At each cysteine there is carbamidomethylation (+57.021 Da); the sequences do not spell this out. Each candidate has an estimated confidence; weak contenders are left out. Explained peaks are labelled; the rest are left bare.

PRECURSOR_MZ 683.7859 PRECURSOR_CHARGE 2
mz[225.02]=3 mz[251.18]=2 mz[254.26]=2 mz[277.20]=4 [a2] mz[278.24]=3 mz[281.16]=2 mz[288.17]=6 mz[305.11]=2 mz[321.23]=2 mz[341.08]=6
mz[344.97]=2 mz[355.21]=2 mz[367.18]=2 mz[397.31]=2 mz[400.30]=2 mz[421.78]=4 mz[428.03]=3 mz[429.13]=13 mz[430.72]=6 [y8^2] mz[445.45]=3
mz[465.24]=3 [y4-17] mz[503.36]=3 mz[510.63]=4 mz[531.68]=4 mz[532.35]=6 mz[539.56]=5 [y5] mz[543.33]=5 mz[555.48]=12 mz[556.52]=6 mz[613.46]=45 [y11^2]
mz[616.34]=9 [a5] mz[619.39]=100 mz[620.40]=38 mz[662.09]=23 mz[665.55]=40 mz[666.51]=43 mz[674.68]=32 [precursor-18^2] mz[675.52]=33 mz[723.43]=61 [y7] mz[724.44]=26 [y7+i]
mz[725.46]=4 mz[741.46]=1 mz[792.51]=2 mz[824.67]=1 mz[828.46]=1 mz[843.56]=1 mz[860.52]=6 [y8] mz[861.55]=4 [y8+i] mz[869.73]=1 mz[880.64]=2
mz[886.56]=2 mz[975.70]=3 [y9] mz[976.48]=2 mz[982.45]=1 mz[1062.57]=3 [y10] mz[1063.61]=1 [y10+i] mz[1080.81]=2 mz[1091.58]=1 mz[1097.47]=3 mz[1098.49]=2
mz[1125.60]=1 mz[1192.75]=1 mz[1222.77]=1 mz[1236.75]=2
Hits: {"(+26)-DYSDHPSGGSYR": "fair"}

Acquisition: Organism: Homo sapiens. The sample: strain: MCF-7; material: cells; extract: immunoprecipitate, in-gel trypsin digest. The digest was prepared with trypsin. The fragment scans are low resolution (about ±0.5 m/z).